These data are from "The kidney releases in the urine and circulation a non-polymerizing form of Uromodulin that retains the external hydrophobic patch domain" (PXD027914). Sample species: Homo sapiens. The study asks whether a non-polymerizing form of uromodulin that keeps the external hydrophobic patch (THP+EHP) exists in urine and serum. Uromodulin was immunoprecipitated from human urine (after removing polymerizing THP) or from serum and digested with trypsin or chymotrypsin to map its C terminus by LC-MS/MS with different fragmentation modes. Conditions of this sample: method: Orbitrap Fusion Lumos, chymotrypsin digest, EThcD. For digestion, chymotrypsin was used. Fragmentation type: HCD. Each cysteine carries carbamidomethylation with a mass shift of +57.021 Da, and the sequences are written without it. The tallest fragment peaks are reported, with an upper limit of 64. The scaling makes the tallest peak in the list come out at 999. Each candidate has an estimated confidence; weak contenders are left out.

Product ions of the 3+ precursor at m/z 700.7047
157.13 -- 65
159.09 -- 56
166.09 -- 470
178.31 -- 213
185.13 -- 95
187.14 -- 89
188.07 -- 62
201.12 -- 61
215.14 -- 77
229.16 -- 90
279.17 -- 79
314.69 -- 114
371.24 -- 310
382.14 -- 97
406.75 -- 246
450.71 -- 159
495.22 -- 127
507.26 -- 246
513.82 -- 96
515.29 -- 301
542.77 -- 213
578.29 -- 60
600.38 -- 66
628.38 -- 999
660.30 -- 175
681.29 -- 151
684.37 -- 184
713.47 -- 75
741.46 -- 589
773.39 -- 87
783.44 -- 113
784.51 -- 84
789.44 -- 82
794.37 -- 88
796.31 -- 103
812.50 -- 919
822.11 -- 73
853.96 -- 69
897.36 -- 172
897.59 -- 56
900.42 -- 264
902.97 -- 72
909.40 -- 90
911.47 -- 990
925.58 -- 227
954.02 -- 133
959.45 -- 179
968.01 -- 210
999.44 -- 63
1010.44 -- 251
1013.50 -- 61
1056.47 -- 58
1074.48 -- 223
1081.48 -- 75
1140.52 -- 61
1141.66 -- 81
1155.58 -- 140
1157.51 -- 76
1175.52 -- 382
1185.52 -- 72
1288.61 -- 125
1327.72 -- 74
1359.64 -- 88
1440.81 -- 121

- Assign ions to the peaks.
  y(1) +F at 166.09; y(2) +L at 279.17; y(5) +HED at 660.30; y(6) +L at 773.39; y(8) +GE at 959.45; y(9) +D at 1074.48; y(10) +T at 1175.52; y(11) +L at 1288.61; y(12) +A at 1359.64; b(5) at 515.29; b(6) +I at 628.38; b(6)^2+ at 314.69; b(7) +I at 741.46; b(7)^2+ at 371.24; b(8) +A at 812.50; b(8)^2+ at 406.75; b(9) +L at 925.58; b(10)^2+ +T at 513.82; b(11) +D at 1141.66; b(13) +GE at 1327.72; b(14) +L at 1440.81; b(15)^2+ +H at 789.44; b(16)^2+ +E at 853.96; b(17)^2+ +D at 911.47; b(18)^2+ +L at 968.01; y(9)-H2O at 1056.47; y(10)-H2O at 1157.51; a(6) at 600.38; a(7) at 713.47; a(8) at 784.51; a(9) at 897.59; int IA-CO at 157.13; int IA at 185.13; int LT-CO at 187.14; int LT at 215.14; int HED at 382.14; int LHED at 495.22

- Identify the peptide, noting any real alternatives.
    RTASVIIALTDGELHEDLF - 0.99

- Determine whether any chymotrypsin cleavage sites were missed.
  3 missed, following L9, L14 and L18.

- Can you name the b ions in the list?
  b5, b6, b7, b8, b9, b10, b11, b13, b14, b15, b16, b17 and b18.

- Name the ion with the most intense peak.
  What appears at m/z 628.38 is b(6), namely the first 6 residues (RTASVI), charge 1+.